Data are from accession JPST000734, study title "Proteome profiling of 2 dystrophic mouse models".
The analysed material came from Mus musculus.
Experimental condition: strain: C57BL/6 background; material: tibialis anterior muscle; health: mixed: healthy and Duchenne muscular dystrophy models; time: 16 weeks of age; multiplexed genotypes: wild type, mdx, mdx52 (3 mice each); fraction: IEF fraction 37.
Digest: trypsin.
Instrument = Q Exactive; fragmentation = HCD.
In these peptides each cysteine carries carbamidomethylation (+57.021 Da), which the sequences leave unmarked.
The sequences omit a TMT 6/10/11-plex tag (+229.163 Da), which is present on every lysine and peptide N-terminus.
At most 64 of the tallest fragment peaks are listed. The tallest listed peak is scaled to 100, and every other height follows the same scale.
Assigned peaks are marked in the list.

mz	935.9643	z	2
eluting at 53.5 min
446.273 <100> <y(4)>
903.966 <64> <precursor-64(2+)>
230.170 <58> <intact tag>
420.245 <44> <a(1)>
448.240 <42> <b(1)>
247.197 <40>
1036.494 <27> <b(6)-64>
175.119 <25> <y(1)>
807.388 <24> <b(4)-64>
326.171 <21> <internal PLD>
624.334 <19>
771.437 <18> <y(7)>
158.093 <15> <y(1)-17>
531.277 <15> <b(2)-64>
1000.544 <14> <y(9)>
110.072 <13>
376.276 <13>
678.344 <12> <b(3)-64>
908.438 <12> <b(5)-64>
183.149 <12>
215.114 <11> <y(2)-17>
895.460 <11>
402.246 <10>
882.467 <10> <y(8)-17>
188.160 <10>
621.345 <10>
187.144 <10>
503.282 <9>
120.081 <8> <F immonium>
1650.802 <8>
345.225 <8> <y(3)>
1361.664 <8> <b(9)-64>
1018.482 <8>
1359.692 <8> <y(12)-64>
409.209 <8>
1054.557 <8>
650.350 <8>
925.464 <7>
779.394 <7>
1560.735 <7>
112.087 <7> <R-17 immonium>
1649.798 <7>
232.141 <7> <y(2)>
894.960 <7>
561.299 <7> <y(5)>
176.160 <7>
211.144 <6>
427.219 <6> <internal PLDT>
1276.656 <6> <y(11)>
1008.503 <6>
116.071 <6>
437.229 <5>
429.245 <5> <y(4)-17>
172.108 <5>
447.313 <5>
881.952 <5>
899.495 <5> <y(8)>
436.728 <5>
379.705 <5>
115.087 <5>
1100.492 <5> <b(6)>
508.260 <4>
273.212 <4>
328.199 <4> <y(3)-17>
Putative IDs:
1. W[Dioxidation]M[Oxidation]FETQPLDTLGR | 90%
Modifications: dioxidation on W1 and oxidation on M2; Formula: C80[13C]4H128N19[15N]O26S; Calculated mass: 1869.9134 Da; Error: +0.4 ppm; Matched intensity: 67%; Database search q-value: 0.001; Taxon: Mus musculus; Measured neutral mass: 1869.914 Da; Residues the ladder does not order: F3-E4, P7-L8